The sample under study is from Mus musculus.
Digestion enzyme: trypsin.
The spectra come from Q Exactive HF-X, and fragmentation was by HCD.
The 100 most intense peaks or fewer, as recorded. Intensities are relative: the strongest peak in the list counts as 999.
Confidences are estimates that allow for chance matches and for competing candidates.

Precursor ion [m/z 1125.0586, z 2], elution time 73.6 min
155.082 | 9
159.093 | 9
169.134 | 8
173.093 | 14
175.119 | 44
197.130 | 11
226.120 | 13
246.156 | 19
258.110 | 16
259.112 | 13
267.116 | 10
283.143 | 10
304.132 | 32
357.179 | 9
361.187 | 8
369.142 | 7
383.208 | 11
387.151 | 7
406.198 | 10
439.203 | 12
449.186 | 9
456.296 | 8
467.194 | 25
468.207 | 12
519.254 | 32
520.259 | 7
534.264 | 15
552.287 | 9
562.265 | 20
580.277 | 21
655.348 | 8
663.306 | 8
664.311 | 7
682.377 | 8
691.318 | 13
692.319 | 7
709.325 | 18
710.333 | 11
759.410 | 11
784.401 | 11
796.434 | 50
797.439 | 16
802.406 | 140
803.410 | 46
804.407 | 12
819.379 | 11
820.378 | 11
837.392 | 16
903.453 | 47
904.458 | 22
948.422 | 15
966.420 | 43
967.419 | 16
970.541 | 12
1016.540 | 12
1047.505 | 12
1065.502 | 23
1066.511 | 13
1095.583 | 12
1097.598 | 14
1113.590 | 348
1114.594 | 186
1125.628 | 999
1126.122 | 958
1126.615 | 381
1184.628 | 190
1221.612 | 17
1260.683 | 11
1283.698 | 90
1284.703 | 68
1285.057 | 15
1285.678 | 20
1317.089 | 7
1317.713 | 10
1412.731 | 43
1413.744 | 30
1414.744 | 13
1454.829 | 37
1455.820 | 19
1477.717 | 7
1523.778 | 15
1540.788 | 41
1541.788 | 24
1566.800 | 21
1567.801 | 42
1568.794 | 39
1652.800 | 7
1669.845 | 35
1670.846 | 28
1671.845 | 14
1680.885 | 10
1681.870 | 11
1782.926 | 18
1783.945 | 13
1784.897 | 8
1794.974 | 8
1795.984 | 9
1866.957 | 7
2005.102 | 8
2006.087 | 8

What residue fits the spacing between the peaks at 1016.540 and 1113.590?
With a residue mass of 97.053, proline (P) matches the gap of 97.050.

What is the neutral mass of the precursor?
2248.103 Da, the result of (m/z minus 1.00728) times 2.

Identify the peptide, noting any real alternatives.
TAMYLEQEVAPLTPSVGTGER, probability 99%

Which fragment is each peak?
* 155.082 = b_2-18
* 173.093 = b_2
* 175.119 = y_1
* 258.110 = EQ internal
* 304.132 = b_3
* 357.179 = QEV internal
* 361.187 = y_3
* 369.142 = EQE-18 internal
* 387.151 = EQE internal
* 406.198 = YLE internal
* 439.203 = a_4
* 449.186 = b_4-18
* 467.194 = b_4
* 519.254 = y_5
* 520.259 = y_5 isotope
* 552.287 = a_5
* 562.265 = b_5-18
* 580.277 = b_5
* 691.318 = b_6-18
* 692.319 = b_6-18 isotope
* 709.325 = b_6
* 710.333 = b_6 isotope
* 784.401 = y_8-18
* 802.406 = y_8
* 803.410 = y_8 isotope
* 804.407 = y_8 2nd isotope
* 819.379 = b_7-18
* 820.378 = b_7-18 isotope
* 837.392 = b_7
* 903.453 = y_9
* 904.458 = y_9 isotope
* 948.422 = b_8-18
* 966.420 = b_8
* 967.419 = b_8 isotope
* 1016.540 = y_10
* 1065.502 = b_9
* 1066.511 = b_9 isotope
* 1095.583 = y_11-18
* 1113.590 = y_11
* 1114.594 = y_11 isotope
* 1184.628 = y_12
* 1283.698 = y_13
* 1284.703 = y_13 isotope
* 1412.731 = y_14
* 1413.744 = y_14 isotope
* 1414.744 = y_14 2nd isotope
* 1523.778 = y_15-17
* 1540.788 = y_15
* 1541.788 = y_15 isotope
* 1652.800 = y_16-17
* 1669.845 = y_16
* 1670.846 = y_16 isotope
* 1671.845 = y_16 2nd isotope
* 1782.926 = y_17
Apparently also in the isolation window: LVSRPQDALEGVILSPSLEAR (2+, m/z 1125.63): y_2 246.156, b_4 456.296, b_7 796.434, y_14 1454.829, y_17 1794.974, b_19 2005.102